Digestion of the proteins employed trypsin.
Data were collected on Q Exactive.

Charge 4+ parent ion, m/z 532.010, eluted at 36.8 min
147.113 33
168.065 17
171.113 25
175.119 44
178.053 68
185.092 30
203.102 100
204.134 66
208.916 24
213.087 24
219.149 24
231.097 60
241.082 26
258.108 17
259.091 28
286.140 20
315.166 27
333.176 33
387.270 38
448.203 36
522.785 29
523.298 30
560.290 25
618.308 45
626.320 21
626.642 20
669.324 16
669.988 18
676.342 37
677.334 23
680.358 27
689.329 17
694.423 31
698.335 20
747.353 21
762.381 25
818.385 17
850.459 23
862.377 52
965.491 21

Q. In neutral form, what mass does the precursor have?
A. In daltons, 2124.011, from (m/z − 1.00728) × 4.

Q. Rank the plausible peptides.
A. TEEEIKELYKDEGIDEGK
Estimated confidence: very strong, 99%

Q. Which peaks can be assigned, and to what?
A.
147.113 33 y1
168.065 17 none
171.113 25 internal GI
175.119 44 none
178.053 68 none
185.092 30 none
203.102 100 a2
204.134 66 y2
208.916 24 none
213.087 24 b2-H2O
219.149 24 none
231.097 60 b2
241.082 26 internal EE-H2O
258.108 17 none
259.091 28 internal EE
286.140 20 internal GID
315.166 27 y3-H2O
333.176 33 y3
387.270 38 none
448.203 36 y4
522.785 29 none
523.298 30 none
560.290 25 none
618.308 45 y6
626.320 21 none
626.642 20 none
669.324 16 none
669.988 18 none
676.342 37 none
677.334 23 none
680.358 27 none
689.329 17 y12-H2O^2
694.423 31 none
698.335 20 y12^2
747.353 21 y7
762.381 25 y13^2
818.385 17 none
850.459 23 none
862.377 52 y8
965.491 21 none

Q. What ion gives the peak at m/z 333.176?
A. The m/z 333.176 peak is y3, meaning the last 3 residues (EGK), charge 1+.